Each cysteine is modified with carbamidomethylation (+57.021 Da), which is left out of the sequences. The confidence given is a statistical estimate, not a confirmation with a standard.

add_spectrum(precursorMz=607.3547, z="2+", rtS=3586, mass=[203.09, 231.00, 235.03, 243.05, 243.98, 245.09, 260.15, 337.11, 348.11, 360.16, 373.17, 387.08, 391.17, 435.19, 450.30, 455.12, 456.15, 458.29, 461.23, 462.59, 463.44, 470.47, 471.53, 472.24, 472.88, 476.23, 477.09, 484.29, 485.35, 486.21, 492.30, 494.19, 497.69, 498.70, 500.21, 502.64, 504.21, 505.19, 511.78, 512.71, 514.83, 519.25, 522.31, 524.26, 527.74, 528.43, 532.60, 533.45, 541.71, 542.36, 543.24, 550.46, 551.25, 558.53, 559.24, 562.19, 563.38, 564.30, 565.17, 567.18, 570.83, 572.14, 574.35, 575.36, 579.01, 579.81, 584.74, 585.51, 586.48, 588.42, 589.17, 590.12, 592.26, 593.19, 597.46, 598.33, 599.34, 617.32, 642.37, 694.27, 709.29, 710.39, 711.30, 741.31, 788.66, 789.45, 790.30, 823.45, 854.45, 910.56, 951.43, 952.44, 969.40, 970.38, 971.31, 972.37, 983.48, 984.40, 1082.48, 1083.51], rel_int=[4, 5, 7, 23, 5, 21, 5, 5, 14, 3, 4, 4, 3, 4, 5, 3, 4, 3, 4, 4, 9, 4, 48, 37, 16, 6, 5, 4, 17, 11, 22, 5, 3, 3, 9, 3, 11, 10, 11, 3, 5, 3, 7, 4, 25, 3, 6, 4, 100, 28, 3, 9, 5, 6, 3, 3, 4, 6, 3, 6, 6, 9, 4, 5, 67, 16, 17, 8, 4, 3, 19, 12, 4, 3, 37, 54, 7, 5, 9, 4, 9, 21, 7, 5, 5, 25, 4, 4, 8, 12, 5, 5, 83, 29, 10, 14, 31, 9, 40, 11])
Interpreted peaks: 245.09 (y2 +LL); 505.19 (y4 +FL); 642.37 (y5 +H); 741.31 (y6 +V); 854.45 (y7 +L); 983.48 (y8 +E); 492.30 (y8^2); 231.00 (b2 +MV); 360.16 (b3 +E); 572.14 (b5 +LV); 709.29 (b6 +H); 969.40 (b8 +FL); 485.35 (b8^2); 455.12 (b4-H2O); 951.43 (b8-H2O); 203.09 (a2); 541.71 (y9^2 or b9^2); 1082.48 (y9 or b9); 598.33 (parent-H2O^2); 970.38 (b8 M+1); 984.40 (y8 M+1)
First choice: MVELVHFLLL - 95%
Elemental formula: C59H96N12O13S
Bond coverage: 6 of 9
Measured neutral mass: 1212.695 Da

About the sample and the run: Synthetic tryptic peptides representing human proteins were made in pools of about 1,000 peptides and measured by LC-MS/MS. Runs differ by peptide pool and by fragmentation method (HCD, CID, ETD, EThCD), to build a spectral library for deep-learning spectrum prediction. Recorded for this sample: run type: standard; material: synthetic tryptic peptide pool. MS/MS on Orbitrap Fusion ETD, fragmentation by CID. Fragment tolerance: 0.5 m/z. These are synthetic peptides, not a digest.